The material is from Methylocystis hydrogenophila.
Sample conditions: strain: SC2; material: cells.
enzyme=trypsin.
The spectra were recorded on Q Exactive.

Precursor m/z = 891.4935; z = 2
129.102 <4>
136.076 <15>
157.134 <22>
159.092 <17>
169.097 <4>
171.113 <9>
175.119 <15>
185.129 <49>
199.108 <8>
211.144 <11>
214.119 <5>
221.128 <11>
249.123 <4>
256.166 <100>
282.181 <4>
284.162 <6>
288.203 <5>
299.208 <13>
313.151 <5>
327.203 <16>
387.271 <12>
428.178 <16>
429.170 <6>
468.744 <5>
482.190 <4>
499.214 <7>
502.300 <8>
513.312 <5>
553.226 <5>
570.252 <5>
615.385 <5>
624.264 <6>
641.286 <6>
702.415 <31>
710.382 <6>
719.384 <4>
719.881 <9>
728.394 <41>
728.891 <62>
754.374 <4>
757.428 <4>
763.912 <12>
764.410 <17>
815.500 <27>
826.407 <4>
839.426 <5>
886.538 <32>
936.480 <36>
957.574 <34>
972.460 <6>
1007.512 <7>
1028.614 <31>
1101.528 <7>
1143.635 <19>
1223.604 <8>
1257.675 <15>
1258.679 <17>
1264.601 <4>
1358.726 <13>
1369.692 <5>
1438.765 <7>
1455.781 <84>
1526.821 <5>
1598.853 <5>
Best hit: unidentified